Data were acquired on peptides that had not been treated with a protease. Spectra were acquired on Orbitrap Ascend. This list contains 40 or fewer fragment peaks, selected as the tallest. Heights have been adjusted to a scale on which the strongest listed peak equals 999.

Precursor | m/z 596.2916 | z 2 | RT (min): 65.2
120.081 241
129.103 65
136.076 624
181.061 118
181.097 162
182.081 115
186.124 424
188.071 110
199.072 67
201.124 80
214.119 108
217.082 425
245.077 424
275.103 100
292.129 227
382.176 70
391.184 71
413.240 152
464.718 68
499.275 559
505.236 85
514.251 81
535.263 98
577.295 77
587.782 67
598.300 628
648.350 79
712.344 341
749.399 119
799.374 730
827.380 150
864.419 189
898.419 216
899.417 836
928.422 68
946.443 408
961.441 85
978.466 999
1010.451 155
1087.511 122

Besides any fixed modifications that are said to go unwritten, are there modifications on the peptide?
Modifications to report: none.

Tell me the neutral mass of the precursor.
M = (m/z − 1.00728) × 2 = 1190.569 Da.

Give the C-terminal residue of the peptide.
The residue is tryptophan (W).

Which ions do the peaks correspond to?
186.124 [a2], 214.119 [b2], 292.129 [y2], 535.263 [y4], 587.782 [prec-NH3(2+)], 648.350 [y5], 749.399 [y6], 864.419 [y7], 961.441 [y8-NH3], 978.466 [y8]

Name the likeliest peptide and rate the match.
NVNDTLSRSW
Confidence in the match: 0.99

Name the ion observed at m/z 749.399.
mz=749.399; ion=y6; description=the last 6 residues (TLSRSW), charge 1+

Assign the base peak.
m/z 978.466 represents y8, namely the last 8 residues (NDTLSRSW), charge 1+.